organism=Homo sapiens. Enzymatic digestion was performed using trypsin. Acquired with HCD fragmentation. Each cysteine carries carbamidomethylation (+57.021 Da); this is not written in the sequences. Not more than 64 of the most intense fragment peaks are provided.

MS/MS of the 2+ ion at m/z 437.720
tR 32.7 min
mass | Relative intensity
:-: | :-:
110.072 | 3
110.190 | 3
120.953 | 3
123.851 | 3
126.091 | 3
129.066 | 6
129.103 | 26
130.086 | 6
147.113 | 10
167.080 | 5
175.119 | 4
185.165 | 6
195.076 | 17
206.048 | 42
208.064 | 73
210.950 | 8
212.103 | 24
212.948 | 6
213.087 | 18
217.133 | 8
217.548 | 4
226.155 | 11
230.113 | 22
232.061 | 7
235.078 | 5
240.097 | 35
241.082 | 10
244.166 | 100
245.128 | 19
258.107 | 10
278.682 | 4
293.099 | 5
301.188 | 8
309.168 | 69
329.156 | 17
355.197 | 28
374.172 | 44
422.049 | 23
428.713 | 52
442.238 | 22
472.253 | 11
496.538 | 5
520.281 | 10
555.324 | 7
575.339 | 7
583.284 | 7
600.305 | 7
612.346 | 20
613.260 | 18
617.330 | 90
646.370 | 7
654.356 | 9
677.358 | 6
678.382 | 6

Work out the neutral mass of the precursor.
Multiplying (m/z − 1.00728) by 2 gives a neutral mass of 873.425 Da.

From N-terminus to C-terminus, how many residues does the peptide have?
Peptide length = 7 residues.

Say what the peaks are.
ion	m/z
y_1+ +K	147.113
y_2+ +P	244.166
y_4+ +FE	520.281
y_5+ +P	617.330
y_5++	309.168
b_2+ +QE	258.107
y_1-H2O+	129.103
y_1-NH3+	130.086
y_2-H2O+	226.155
y_3-H2O+	355.197
y_5-NH3+	600.305
b_2-H2O+	240.097
b_2-NH3+	241.082
b_5-H2O+	613.260
a_2+	230.113
p-H2O++	428.713
internal-PF-CO	217.133
internal-PF	245.128
internal-EPF	374.172

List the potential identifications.
QEPFEPK (95%)